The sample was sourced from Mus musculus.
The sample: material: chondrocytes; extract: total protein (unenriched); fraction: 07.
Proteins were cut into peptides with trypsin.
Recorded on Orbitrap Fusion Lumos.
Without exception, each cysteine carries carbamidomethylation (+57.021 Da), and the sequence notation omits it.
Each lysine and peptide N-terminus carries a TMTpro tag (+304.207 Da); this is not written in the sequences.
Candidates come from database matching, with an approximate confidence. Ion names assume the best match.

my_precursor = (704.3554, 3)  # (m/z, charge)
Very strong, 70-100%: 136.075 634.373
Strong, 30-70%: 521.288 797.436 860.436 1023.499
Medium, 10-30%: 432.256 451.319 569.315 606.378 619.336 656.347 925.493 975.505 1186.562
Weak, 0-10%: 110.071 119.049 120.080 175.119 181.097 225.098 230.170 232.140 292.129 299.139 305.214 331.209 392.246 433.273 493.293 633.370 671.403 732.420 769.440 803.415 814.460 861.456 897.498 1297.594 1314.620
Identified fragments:
imm H	110.07
imm F	120.08
imm Y	136.08
y1	175.12
int(SH)	225.10
y2	232.14
int(YQ)	292.13
intact tag	305.21
y3	331.21
b1	392.25
y4	432.26
a2	493.29
b2	521.29
y5	569.32
a3	606.38
b3	634.37
y6	656.35
a4	769.44
b4	797.44
y7	803.42
y8	860.44
a5	897.50
b5	925.49
y9	1023.50
y10	1186.56
y11-NH3	1297.59
y11	1314.62
Putative peptide: SEIYQYYGFSHTVGR
Posterior probability: 0.99
Modified residues: only the fixed ones
Mass error: -0.0 ppm
Backbone bonds with an ion: 14 of 14
From protein: Transient receptor potential cation channel subfamily V member 4 (Trpv4, Q9EPK8)
Likely co-fragmented peptide: QGELENYVSDGYK, charge 3, m/z 704.04; its peaks: y1 451.32, b3 619.34, y3 671.40, b4 732.42, b6 975.51